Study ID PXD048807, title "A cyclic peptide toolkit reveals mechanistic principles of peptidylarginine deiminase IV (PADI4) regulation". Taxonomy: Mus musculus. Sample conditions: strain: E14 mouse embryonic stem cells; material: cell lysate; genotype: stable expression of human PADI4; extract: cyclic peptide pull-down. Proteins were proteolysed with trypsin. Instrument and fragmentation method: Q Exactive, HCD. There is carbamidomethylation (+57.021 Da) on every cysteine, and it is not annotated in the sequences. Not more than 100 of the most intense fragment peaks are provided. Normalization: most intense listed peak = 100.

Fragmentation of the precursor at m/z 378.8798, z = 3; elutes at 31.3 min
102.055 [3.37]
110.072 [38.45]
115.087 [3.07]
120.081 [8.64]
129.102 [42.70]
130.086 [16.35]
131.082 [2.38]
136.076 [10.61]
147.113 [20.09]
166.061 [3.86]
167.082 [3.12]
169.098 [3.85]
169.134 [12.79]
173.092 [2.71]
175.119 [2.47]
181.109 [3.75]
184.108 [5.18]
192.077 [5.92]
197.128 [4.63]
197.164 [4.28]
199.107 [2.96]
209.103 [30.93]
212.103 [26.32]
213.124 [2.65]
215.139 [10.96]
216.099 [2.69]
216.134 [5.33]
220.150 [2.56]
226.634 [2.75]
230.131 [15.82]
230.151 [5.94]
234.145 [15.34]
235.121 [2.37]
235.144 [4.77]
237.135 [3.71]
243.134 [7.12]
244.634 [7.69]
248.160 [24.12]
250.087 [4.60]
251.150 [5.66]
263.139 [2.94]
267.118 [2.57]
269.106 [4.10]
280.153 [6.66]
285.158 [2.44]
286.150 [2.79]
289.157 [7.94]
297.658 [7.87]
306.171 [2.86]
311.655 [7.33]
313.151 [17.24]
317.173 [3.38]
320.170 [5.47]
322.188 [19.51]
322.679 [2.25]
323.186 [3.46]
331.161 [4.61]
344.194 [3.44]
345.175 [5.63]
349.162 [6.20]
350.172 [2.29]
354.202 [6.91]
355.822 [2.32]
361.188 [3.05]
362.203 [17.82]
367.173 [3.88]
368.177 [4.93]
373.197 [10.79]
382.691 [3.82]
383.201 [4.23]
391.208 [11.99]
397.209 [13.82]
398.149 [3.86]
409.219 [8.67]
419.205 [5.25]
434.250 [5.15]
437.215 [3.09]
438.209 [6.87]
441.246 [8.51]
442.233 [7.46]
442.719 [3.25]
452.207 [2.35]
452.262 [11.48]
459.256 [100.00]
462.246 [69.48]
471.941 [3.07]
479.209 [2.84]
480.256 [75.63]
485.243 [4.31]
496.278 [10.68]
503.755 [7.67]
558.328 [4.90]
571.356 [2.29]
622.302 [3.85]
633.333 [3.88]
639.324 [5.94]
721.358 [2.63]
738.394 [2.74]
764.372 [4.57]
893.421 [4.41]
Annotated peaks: 147.11: y1 +K | 248.16: y2 +T | 362.20: y3 +N | 459.26: y4 +P | 230.13: y4^2 | 558.33: y5 +V | 209.10: b2 +AH | 322.19: b3 +L | 409.22: b4 +S | 480.26: b5 +A | 289.16: b6^2 +P | 129.10: y1-18 | 130.09: y1-17 | 230.15: y2-18 | 344.19: y3-18 | 345.18: y3-17 | 173.09: y3-17^2 | 441.25: y4-18 | 442.23: y4-17 | 391.21: b4-18 | 462.25: b5-18 | 280.15: b6-18^2 | 181.11: a2 | 452.26: a5 | 169.10: internal-AP | 169.13: internal-PV-28 | 184.11: internal-PN-28 | 197.13: internal-PV | 212.10: internal-PN | 216.10: internal-NT | 251.15: internal-HL | 313.15: internal-PNT | 110.07: imm H
Candidate sequences:
- AHLSAPVPNTK, 99%
Modifications: none
Chemical formula: C50H83N15O15
Error: -1.5 ppm
Explained intensity: 66%
Protein match: Paladin (Pald1, P70261)
Organism: Mus musculus